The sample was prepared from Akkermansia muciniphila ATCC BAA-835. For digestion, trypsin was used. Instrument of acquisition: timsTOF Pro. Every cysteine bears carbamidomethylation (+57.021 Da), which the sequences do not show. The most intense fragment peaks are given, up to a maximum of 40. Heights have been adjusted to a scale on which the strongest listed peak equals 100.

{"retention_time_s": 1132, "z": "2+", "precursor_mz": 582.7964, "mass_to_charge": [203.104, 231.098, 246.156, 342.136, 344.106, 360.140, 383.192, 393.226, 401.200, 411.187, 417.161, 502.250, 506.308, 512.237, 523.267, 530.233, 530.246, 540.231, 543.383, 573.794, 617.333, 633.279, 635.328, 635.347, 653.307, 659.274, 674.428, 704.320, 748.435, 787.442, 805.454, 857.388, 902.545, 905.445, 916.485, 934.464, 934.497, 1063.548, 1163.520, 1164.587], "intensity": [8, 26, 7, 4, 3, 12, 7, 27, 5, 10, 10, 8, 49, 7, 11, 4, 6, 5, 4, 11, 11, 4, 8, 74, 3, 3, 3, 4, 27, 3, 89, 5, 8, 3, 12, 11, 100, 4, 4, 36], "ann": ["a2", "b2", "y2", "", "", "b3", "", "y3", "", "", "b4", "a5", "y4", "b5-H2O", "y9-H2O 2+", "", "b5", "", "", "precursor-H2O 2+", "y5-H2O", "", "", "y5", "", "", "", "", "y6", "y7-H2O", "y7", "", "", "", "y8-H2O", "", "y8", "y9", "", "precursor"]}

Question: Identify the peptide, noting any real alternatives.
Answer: TEEGLELFAR (99%)

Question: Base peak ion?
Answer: The ion y8 accounts for m/z 934.497: the last 8 residues (EGLELFAR), charge 1+.

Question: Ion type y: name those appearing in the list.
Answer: y2, y3, y4, y5, y6, y7, y8 and y9.

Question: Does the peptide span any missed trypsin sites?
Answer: Zero missed sites.